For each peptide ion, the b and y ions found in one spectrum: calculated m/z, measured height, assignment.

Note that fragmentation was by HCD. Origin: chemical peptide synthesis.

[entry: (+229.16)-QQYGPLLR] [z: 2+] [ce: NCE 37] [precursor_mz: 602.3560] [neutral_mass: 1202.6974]
175.119, 999 <y1>
288.203, 40 <y2>
358.229, 160 <b1>
486.287, 170 <b2>
498.340, 30 <y4>
555.361, 70 <y5>
649.351, 110 <b3>
706.372, 390 <b4>
718.425, 100 <y6>
803.425, 50 <b5>
846.483, 120 <y7>
916.509, 210 <b6>
//

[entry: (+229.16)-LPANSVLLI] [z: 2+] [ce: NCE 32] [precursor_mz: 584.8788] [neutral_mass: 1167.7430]
132.102, 50 <y1>
245.186, 310 <y2>
343.254, 120 <b1>
358.270, 20 <y3>
511.344, 60 <b3>
625.387, 160 <b4>
712.419, 679 <b5>
811.488, 999 <b6>
924.572, 649 <b7>
1037.656, 50 <b8>
//

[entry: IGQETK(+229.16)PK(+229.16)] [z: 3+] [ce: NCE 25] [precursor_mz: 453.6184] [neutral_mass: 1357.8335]
171.113, 50 <b2>
237.168, 50 <y2^2+>
299.171, 110 <b3>
376.276, 170 <y1>
415.797, 190 <y3^2+>
428.214, 50 <b4>
443.763, 170 <b6^2+>
466.321, 410 <y4^2+>
473.328, 999 <y2>
530.842, 559 <y5^2+>
594.871, 180 <y6^2+>
623.382, 829 <y7^2+>
//

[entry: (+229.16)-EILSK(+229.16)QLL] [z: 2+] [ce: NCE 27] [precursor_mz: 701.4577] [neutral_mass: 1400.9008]
359.213, 280 <b1>
373.245, 20 <y3>
472.297, 230 <b2>
515.339, 180 <b5^2+>
579.368, 460 <b6^2+>
585.381, 200 <b3>
635.910, 999 <b7^2+>
672.413, 60 <b4>
730.502, 60 <y4>
817.534, 150 <y5>
930.619, 120 <y6>
1043.703, 100 <y7>
//

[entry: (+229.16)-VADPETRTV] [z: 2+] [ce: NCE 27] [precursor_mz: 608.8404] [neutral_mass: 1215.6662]
219.134, 10 <y2>
329.239, 50 <b1>
400.276, 20 <b2>
476.283, 200 <y4>
499.777, 60 <b7^2+>
515.303, 999 <b3>
550.301, 20 <b8^2+>
702.378, 709 <y6>
741.398, 120 <b5>
888.442, 20 <y8>
//

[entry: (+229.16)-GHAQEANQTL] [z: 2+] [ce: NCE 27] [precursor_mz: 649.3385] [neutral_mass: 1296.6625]
132.102, 40 <y1>
233.150, 120 <y2>
361.208, 70 <y3>
376.698, 110 <b5^2+>
412.217, 130 <b6^2+>
469.238, 310 <b7^2+>
495.288, 60 <b3>
533.267, 999 <b8^2+>
583.791, 689 <b9^2+>
752.389, 140 <b5>
823.426, 270 <b6>
937.469, 230 <b7>
1065.527, 90 <b8>
//

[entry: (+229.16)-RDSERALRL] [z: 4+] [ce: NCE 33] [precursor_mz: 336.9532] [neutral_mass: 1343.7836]
132.102, 139 <y1>
193.639, 333 <b1^2+>
251.153, 833 <b2^2+>
282.171, 28 <y7^3+>
288.203, 999 <y2>
291.830, 555 <b5^3+>
294.669, 389 <b3^2+>
314.716, 416 <y5^2+>
315.509, 194 <b6^3+>
353.203, 361 <b7^3+>
386.271, 28 <b1>
401.287, 749 <y3>
405.237, 166 <b8^3+>
422.754, 916 <y7^2+>
437.241, 55 <b5^2+>
472.324, 694 <y4>
472.759, 28 <b6^2+>
480.267, 333 <y8^2+>
501.298, 28 <b2>
529.301, 194 <b7^2+>
717.373, 28 <b4>
//

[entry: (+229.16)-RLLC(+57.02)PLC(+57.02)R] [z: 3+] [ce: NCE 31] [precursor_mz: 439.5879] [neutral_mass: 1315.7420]
175.119, 240 <y1>
193.639, 100 <b1^2+>
250.181, 40 <b2^2+>
273.147, 200 <y4^2+>
306.723, 70 <b3^2+>
335.150, 100 <y2>
353.162, 60 <y5^2+>
386.271, 10 <b1>
386.739, 380 <b4^2+>
435.265, 200 <b5^2+>
448.234, 120 <y3>
491.807, 440 <b6^2+>
545.286, 999 <y4>
571.822, 190 <b7^2+>
612.439, 40 <b3>
705.317, 220 <y5>
772.470, 20 <b4>
818.401, 70 <y6>
931.485, 50 <y7>
982.607, 20 <b6>
//

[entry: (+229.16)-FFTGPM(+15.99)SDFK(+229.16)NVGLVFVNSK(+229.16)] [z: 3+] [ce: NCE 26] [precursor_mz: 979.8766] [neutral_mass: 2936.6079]
376.276, 146 <y1>
377.239, 239 <b1>
463.308, 83 <y2>
524.307, 177 <b2>
577.351, 239 <y3>
625.355, 166 <b3>
676.419, 125 <y4>
682.376, 125 <b4>
816.928, 104 <b10^2+>
823.488, 437 <y5>
873.950, 146 <b11^2+>
905.553, 999 <y12^2+>
922.556, 198 <y6>
923.484, 416 <b12^2+>
951.995, 104 <b13^2+>
1008.537, 166 <b14^2+>
1058.071, 312 <b15^2+>
1092.661, 260 <y8>
1131.605, 135 <b16^2+>
1157.137, 156 <y17^2+>
1181.140, 94 <b17^2+>
1207.661, 104 <y18^2+>
1281.196, 104 <y19^2+>
1281.677, 146 <b19^2+>
//

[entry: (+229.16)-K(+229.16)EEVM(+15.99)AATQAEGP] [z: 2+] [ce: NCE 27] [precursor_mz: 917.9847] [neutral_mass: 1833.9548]
116.071, 30 <y1>
173.092, 60 <y2>
302.135, 20 <y3>
373.172, 30 <y4>
501.230, 30 <y5>
581.831, 20 <b6^2+>
587.428, 20 <b1>
602.278, 30 <y6>
617.349, 70 <b7^2+>
667.873, 80 <b8^2+>
716.471, 10 <b2>
731.902, 300 <b9^2+>
767.421, 500 <b10^2+>
831.942, 999 <b11^2+>
845.513, 20 <b3>
860.453, 579 <b12^2+>
944.582, 30 <b4>
1091.617, 20 <b5>
1162.654, 30 <b6>
1233.691, 60 <b7>
1334.739, 40 <b8>
1462.798, 30 <b9>
1533.835, 20 <b10>
//